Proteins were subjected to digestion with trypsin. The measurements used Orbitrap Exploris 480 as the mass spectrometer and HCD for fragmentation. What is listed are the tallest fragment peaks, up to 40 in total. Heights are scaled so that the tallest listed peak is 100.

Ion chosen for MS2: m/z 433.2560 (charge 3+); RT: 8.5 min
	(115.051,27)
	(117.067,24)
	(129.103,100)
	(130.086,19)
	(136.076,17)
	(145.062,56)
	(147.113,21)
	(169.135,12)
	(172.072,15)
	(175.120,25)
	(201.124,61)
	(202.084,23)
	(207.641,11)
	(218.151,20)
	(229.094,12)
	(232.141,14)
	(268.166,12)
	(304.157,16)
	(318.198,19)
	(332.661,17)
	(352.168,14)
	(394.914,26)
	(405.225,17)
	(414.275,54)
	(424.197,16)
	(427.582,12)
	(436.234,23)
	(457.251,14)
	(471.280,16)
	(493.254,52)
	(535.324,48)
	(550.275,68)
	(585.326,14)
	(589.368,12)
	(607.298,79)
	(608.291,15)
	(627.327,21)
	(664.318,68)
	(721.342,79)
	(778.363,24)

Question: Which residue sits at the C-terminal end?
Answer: Lysine, i.e. K.

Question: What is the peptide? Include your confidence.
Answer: DLKEVNGKPVAK (near certain)

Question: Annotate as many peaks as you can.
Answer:
- 129.103: y1-H2O
- 201.124: a2
- 414.275: y4
- 535.324: y10(2+)
- 394.914: y11(3+)
- 147.113: y1
- 218.151: y2
- 130.086: y1-NH3
- 471.280: y9(2+)
- 585.326: b5
- 268.166: int(PVA)
- 427.582: precursor-NH3(3+)
- 207.641: y4(2+)